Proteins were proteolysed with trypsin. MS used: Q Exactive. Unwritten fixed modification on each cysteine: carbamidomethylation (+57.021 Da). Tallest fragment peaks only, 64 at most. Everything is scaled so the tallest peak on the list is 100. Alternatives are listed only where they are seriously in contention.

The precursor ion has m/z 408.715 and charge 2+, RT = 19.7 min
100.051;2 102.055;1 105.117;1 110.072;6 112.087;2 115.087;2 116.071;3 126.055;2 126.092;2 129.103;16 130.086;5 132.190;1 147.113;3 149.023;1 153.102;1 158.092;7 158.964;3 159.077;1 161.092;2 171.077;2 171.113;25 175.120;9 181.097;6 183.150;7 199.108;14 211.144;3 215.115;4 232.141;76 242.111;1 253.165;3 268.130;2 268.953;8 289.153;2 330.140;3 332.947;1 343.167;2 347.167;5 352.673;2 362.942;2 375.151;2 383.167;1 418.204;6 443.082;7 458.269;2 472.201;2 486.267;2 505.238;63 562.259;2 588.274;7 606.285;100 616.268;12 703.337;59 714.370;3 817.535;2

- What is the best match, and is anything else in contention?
  IPTSADGR (near certain, 99%)

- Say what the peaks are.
  112.087  immonium R-NH3
158.092  y_1-NH3
159.077  internal-SA
171.113  internal-PT-CO
175.120  y_1
181.097  internal-PT-H2O
183.150  a_2
199.108  internal-PT
211.144  b_2
215.115  y_2-NH3
232.141  y_2
330.140  y_3-NH3
343.167  y_7-H2O^2+
347.167  y_3
375.151  internal-TSAD
418.204  y_4
472.201  internal-PTSAD
505.238  y_5
588.274  y_6-H2O
606.285  y_6
703.337  y_7

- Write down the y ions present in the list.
  y1, y2, y3, y4, y5, y6 and y7.

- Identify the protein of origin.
  2',3'-cyclic-nucleotide 2'-phosphodiesterase/3'-nucleotidase (HMPREF9195_00555, A0AA87TFS9, Treponema medium), residues 615 to 622.